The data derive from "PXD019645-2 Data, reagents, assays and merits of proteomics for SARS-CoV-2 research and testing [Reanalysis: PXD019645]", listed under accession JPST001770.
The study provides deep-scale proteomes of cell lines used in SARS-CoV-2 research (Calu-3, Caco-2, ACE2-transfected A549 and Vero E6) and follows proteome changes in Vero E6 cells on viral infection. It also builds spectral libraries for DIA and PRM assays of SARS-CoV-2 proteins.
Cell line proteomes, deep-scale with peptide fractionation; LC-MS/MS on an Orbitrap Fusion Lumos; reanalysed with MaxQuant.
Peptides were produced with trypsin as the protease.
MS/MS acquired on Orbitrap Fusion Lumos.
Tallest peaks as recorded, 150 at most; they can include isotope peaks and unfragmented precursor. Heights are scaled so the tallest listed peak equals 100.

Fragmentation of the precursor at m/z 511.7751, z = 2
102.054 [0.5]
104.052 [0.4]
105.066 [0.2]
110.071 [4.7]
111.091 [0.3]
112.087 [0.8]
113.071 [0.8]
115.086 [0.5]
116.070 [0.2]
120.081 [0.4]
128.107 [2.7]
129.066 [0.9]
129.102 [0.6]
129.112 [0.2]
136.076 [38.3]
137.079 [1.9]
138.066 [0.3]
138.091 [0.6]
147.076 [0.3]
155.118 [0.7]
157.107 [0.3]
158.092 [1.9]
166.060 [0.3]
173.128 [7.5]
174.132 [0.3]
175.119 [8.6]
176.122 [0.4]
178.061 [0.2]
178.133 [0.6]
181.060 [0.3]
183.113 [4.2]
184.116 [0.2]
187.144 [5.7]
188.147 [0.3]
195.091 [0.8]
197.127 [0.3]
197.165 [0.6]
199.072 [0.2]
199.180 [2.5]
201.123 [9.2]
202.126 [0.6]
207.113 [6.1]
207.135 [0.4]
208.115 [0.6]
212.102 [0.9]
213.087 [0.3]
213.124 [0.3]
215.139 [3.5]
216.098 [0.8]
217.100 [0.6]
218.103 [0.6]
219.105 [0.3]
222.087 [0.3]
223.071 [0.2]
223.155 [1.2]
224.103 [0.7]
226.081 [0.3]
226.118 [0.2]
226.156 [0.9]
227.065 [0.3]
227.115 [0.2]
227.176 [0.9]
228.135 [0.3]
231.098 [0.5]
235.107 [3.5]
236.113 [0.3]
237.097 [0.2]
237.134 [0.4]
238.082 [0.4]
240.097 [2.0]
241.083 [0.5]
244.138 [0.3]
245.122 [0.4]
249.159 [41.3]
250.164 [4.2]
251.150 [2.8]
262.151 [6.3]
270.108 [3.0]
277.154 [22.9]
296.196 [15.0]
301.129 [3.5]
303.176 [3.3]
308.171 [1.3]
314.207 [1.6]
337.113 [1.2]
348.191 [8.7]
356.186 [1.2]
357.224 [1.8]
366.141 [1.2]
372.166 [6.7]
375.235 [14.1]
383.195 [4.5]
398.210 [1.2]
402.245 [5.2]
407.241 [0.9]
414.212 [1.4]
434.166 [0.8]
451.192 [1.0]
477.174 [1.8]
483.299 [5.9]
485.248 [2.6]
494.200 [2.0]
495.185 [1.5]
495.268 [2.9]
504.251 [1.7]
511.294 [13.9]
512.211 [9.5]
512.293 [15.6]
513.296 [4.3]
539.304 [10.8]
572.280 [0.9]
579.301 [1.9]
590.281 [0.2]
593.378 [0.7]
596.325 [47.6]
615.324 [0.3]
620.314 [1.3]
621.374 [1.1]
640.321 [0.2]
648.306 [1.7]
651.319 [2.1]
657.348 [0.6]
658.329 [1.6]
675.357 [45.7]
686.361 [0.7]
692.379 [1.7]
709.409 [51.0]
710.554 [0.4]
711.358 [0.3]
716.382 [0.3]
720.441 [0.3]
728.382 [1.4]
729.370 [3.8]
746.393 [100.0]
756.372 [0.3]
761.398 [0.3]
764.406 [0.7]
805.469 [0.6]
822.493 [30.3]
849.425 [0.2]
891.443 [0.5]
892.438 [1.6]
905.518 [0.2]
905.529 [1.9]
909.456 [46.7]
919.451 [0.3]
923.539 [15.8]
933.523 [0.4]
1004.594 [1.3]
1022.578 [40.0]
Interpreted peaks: 175.119: y(1) +R | 262.151: y(2) +S | 375.235: y(3) +L | 675.357: y(5) +YH | 746.393: y(6) +A | 909.456: y(7) +Y | 277.154: b(2) +LY | 348.191: b(3) +A | 761.398: b(6) +YHL | 157.107: y(1)-H2O | 158.092: y(1)-NH3 | 244.138: y(2)-H2O | 245.122: y(2)-NH3 | 357.224: y(3)-H2O | 495.268: y(4)-NH3 | 657.348: y(5)-H2O | 658.329: y(5)-NH3 | 728.382: y(6)-H2O | 729.370: y(6)-NH3 | 891.443: y(7)-H2O | 892.438: y(7)-NH3 | 249.159: a(2) | 173.128: LS-CO internal | 183.113: LS-H2O internal | 201.123: LS internal | 207.113: YA-CO internal | 223.155: HL-CO internal | 235.107: YA internal | 251.150: HL internal | 301.129: YH internal | 372.166: AYH internal | 414.212: YHL internal | 485.248: AYHL internal | 110.071: immonium H | 112.087: immonium R-NH3 | 129.112: immonium R | 136.076: immonium Y | 137.079: immonium Y isotope | 174.132: LS-CO internal isotope | 176.122: y(1) isotope | 184.116: LS-H2O internal isotope | 202.126: LS internal isotope | 208.115: YA-CO internal isotope | 236.113: YA internal isotope | 250.164: a(2) isotope
Top candidate: LYAYHLSR (0.75); or LYAHYLSR (0.15)
The fragments do not clearly separate these candidates.
Measured neutral mass: 1021.536 Da